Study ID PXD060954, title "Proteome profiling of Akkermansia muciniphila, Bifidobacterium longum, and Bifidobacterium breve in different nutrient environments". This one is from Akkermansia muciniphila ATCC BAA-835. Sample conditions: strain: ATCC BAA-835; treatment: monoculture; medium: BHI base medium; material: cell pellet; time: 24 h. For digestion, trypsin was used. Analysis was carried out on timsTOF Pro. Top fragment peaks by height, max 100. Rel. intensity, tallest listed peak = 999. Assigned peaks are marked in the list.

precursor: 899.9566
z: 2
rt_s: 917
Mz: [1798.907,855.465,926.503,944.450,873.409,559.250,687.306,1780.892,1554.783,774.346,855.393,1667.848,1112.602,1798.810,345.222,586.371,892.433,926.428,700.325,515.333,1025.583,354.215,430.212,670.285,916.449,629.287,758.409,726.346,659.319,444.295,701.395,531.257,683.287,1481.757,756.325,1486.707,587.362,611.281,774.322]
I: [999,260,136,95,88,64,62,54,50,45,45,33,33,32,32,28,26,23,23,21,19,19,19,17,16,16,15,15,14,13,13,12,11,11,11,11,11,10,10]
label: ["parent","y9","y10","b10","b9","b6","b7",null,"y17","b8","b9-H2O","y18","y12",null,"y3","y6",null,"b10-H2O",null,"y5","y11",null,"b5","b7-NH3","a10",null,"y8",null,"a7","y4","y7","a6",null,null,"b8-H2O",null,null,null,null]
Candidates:
1. MLGGAEQSVAPGDAAVAVR (prob. 99%)
Modifications: none
Formula: C75H127N23O26S
Monoisotopic mass: 1797.9043 Da
Precursor mass error: -3.2 ppm
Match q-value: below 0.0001